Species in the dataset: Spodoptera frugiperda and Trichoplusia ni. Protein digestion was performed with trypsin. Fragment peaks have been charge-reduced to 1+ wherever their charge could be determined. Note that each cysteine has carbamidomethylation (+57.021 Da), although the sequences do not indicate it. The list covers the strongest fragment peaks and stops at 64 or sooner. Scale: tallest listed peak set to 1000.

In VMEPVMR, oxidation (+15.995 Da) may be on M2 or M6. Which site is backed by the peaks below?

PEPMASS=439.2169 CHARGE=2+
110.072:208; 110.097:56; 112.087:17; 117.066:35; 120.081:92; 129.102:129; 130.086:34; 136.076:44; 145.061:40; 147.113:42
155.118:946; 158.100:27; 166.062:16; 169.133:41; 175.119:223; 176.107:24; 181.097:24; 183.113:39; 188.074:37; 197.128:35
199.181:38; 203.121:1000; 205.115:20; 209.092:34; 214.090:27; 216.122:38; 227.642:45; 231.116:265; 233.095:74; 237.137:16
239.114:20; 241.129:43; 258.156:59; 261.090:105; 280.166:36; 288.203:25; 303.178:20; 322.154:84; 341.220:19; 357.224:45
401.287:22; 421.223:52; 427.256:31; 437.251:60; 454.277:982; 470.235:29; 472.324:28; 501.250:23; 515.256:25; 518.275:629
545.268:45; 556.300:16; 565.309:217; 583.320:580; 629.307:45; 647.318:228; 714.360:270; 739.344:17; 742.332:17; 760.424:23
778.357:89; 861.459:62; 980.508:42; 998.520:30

The position is M6, as in VMEPVM[Oxidation]R. b2 at 231.116, y4 at 518.275 and y5 at 647.318 will fit M6 but will not fit M2.

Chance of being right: 99%
Assigned peaks: y1 +R (175.119), y2 +M[Oxidation] (322.154), y3 +V (421.223), y4 +P (518.275), y5 +E (647.318), y6 +M (778.357), b2 +VM (231.116), y2-CH4SO (258.156), y3-CH4SO (357.224), y4-CH4SO (454.277), y4-NH3 (501.250), y5-CH4SO (583.320), y5-H2O (629.307), y6-CH4SO (714.360), a2 (203.121), imm. R-NH3 (112.087)